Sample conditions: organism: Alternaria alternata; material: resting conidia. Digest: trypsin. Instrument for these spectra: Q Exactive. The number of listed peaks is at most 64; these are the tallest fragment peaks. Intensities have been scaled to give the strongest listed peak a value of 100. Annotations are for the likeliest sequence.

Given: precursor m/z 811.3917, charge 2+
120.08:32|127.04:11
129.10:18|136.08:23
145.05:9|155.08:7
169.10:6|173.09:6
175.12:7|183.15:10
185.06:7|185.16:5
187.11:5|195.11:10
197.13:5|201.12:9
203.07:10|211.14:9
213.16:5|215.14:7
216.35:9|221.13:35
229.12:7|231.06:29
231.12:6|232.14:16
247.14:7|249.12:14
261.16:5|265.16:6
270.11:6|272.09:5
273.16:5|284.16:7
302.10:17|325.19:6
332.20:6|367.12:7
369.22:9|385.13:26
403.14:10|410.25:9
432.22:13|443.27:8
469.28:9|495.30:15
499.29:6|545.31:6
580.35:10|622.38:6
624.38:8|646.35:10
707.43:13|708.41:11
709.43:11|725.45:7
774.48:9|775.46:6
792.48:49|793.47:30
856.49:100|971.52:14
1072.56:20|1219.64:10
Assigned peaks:
175.12  y1 +R
232.14  y2 +G
432.22  y4 +AE
545.31  y5 +I
646.35  y6 +T
856.49  y8 +PI
971.52  y9 +D
1072.56  y10 +T
1219.64  y11 +F
231.06  b2 +DD
302.10  b3 +A
403.14  b4 +T
385.13  b4-H2O
203.07  a2
120.08  F immonium
Candidates:
  DDATFTDPITIAEGR - almost certain, 99%
PTMs: none | Chemical formula: C69H108N18O27 | Theoretical neutral mass: 1620.7631 Da | Precursor mass error: +3.5 ppm | Share of listed intensity explained: 39% | Bonds covered: 11 of 14